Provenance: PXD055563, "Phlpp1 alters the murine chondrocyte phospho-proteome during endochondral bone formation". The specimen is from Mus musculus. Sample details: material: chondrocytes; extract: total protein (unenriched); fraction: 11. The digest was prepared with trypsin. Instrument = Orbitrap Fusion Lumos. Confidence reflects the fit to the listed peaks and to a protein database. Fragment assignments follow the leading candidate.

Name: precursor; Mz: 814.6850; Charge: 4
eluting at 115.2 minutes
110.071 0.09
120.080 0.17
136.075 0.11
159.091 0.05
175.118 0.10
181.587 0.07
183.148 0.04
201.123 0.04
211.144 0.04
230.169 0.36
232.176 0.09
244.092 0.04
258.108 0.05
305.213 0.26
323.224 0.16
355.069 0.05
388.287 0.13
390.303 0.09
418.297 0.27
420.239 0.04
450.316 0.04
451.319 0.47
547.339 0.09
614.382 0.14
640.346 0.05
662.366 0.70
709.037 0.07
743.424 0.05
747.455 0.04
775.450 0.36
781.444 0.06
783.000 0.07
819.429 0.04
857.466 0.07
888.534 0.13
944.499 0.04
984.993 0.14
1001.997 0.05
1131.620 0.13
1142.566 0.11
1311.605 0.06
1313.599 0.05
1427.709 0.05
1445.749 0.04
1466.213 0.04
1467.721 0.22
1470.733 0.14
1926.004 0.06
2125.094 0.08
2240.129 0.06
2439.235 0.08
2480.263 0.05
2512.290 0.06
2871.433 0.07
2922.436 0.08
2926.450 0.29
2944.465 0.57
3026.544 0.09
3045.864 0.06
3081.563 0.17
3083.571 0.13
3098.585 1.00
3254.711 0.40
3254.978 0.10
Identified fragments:
Imm-Y	136.075
cleaved tag	305.213
a1	390.303
b1	418.297
y1	451.319
b2	547.339
y2	614.382
b3	662.366
y12³⁺	709.037
y3	743.424
a4	747.455
b4	775.450
y4	857.466
b5	888.534
b7	1131.620
b10	1467.721
y10	1926.004
y12	2125.094
y13	2240.129
Plausible peptides: {"[TMTpro]-LEDLLQDAQDEK[TMTpro]EQLNEYK[TMTpro] plus a sodium ion in place of a proton (+21.982 Da), site not determined": "very likely"}
Protein: Plectin (Plec, Q9QXS1)
Protein's organism: Mus musculus
Observed mass: 3254.711 Da